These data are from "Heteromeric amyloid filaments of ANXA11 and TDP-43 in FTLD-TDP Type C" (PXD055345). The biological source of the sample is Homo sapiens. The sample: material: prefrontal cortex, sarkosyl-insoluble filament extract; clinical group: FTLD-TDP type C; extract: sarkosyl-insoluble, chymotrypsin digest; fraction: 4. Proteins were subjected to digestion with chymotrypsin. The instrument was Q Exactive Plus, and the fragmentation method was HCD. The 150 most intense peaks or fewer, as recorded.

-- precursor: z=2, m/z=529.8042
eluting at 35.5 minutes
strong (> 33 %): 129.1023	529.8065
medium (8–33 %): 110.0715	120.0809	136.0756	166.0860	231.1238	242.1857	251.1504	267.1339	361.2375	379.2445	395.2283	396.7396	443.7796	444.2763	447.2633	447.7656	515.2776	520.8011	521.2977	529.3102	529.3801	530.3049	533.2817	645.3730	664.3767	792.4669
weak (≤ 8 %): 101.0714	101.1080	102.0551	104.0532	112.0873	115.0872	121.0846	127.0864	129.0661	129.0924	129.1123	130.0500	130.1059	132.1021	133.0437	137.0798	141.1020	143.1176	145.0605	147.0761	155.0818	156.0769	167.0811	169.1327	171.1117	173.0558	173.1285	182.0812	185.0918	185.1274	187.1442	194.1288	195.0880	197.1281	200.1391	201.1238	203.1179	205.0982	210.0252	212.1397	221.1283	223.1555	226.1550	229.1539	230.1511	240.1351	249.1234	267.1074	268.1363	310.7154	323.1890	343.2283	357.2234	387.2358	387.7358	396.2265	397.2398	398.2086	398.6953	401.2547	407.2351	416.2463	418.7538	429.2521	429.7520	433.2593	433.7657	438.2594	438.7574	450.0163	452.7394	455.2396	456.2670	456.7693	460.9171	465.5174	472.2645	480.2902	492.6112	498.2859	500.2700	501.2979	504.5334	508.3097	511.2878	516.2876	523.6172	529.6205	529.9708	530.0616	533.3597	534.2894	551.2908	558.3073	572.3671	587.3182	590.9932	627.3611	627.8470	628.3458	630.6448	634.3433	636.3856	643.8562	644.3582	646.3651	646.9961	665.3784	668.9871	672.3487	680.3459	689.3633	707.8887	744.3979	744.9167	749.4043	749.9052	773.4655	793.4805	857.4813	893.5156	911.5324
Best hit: GDLKHLKTF
Estimated probability: 0.99
Elemental formula: C49H79N13O13; Theoretical neutral mass: 1057.5920 Da; Mass error: +1.7 ppm; Share of listed intensity explained: 51%; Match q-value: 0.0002; Protein: Succinate dehydrogenase [ubiquinone] flavoprotein subunit, mitochondrial (SDHA, P31040); Residues: 544-552; Measured neutral mass: 1057.594 Da
Peak assignments:
101.1080,imm K
110.0715,imm H
120.0809,imm F
121.0846,imm F+i
145.0605,a(2)
166.0860,y(1)
173.0558,b(2)
212.1397,internal-KT-18
223.1555,internal-HL-28
230.1511,internal-KT
242.1857,internal-LK
249.1234,y(2)-18
251.1504,internal-HL
267.1339,y(2)
268.1363,y(2)+i
323.1890,y(5)(2+)
379.2445,internal-LKH
387.2358,y(6)(2+)
387.7358,y(6)(2+)+i
395.2283,y(3)
396.2265,b(4)-18
396.7396,b(7)(2+)
397.2398,b(7)(2+)+i
438.2594,b(8)-18(2+)
438.7574,b(8)-18(2+)+i
443.7796,y(7)(2+)
447.2633,b(8)(2+)
447.7656,b(8)(2+)+i
480.2902,internal-HLKT
501.2979,y(8)(2+)
508.3097,y(4)
520.8011,prec-18(2+)
521.2977,prec-18(2+)+i
529.8065,prec(2+)
530.3049,prec(2+)+i
533.2817,b(5)-18
534.2894,b(5)-18+i
551.2908,b(5)
627.3611,y(5)-18
628.3458,y(5)-17
636.3856,a(6)
645.3730,y(5)
646.3651,b(6)-18
664.3767,b(6)
665.3784,b(6)+i
773.4655,y(6)
792.4669,b(7)
893.5156,b(8)